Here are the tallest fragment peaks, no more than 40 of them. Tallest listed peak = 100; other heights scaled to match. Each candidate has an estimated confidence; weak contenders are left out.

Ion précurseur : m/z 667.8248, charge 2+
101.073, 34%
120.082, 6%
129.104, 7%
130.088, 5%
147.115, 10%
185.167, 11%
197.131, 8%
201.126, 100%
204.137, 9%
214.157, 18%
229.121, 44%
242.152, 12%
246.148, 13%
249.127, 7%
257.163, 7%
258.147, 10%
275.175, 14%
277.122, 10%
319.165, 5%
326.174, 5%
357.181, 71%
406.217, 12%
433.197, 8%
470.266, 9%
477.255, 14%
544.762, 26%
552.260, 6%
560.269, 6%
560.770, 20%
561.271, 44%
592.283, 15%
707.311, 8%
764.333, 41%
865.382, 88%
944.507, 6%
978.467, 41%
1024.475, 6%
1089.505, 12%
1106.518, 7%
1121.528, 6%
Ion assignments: y1 +K = 147.115, y2 +Q = 275.175, y3 +M = 406.217, y4 +A = 477.255, y5 +D = 592.283, y6 +D = 707.311, y7 +G = 764.333, y8 +T = 865.382, y8++ = 433.197, y9 +I = 978.467, y10 +Q = 1106.518, b2 +DI = 229.121, b3 +Q = 357.181, b4 +I = 470.266, y1-H2O = 129.104, y1-NH3 = 130.088, y2-H2O = 257.163, y2-NH3 = 258.147, y10-NH3 = 1089.505, y10-H2O++ = 544.762, a2 = 201.126, internal IQ-CO = 214.157, internal IQ = 242.152, imm(Q) = 101.073
Leading candidate: DIQITGDDAMQK (99%)
Precursor error: +12.5 ppm | Explained intensity: 78% | Bonds covered: 10 of 11 | Protein: Glycoside hydrolase family 65 protein (KII88_08555, A0AB35G164) | Residues: 294-305 | Species: Leuconostoc gelidum | Observed mass: 1333.635 Da

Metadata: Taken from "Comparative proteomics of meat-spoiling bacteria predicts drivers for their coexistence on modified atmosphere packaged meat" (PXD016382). Recorded for this sample: material: bacterial cells; medium: meat simulation medium; time: exponential growth phase. Protein cleavage by trypsin. These are HCD spectra acquired on Q Exactive HF-X.